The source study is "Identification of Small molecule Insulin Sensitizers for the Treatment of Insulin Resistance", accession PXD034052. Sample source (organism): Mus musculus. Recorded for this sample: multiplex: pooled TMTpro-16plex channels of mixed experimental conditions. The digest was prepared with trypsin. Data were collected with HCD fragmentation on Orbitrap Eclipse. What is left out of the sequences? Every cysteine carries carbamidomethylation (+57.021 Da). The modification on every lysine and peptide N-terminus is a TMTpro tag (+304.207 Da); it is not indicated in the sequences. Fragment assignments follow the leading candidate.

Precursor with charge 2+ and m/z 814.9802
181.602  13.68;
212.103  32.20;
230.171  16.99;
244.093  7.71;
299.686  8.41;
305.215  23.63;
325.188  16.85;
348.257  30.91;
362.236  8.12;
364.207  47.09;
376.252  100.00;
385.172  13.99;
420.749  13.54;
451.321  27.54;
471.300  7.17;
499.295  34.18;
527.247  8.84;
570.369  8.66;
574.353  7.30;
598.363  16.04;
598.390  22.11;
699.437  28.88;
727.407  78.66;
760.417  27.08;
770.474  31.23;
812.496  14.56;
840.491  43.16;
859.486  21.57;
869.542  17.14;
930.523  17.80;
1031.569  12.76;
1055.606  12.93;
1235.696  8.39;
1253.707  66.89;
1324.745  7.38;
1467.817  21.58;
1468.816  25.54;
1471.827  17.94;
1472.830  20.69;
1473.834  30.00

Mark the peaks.
451.32 = y1, 598.39 = y2, 699.44 = y3, 770.47 = y4, 869.54 = y5, 1055.61 = y7, 1253.71 = y9, 376.25 = b1, 574.35 = b3, 760.42 = b5, 859.49 = b6, 930.52 = b7, 1031.57 = b8, 1235.70 = y9-H2O, 348.26 = a1, 385.17 = internal-PTGE, 305.22 = intact tag

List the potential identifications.
APTGEVATFK
Est. probability: 99%